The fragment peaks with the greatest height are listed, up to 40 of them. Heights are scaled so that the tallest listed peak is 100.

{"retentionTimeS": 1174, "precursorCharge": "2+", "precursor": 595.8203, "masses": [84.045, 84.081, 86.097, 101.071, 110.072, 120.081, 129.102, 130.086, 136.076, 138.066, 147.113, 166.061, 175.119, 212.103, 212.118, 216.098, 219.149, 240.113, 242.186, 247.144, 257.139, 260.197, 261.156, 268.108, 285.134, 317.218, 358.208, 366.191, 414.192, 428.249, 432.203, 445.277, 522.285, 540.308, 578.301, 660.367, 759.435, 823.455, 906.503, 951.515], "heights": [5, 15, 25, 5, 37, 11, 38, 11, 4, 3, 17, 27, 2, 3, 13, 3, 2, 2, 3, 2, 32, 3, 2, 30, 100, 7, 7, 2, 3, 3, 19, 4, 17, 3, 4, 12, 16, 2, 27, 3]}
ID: FHFVSQQGIK 99%
Modifications: none | Monoisotopic mass: 1189.6244 Da | Intensity explained: 79% | Cleavages seen: 8 of 9 | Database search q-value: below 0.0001 | Protein's organism: Aliivibrio salmonicida | Precursor neutral mass: 1189.626 Da | Stretches of unproven order: S5-Q6
Annotated peaks: imm. Q-NH3 = 84.045; imm. K-NH3 = 84.081; imm. L/I = 86.097; imm. Q = 101.071; imm. H = 110.072; imm. F = 120.081; y1-H2O = 129.102; y1-NH3 = 130.086; y1 = 147.113; internal-SQ = 216.098; internal-FV-CO = 219.149; y2-H2O = 242.186; internal-FV = 247.144; a2 = 257.139; y2 = 260.197; b2 = 285.134; y3 = 317.218; b3-H2O = 414.192; y4-NH3 = 428.249; b3 = 432.203; y4 = 445.277; y9(2+) = 522.285; y6 = 660.367; y7 = 759.435; y8 = 906.503

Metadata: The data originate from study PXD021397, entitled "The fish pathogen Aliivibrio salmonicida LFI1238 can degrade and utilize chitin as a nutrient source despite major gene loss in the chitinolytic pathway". Sample organism: Aliivibrio salmonicida LFI1238. Sample details: strain: LFI1238; medium: minimal medium with 1% beta-chitin as sole carbon source; time: mid-exponential phase. The peptides result from digestion with trypsin. The measurements used Q Exactive as the mass spectrometer and HCD for fragmentation.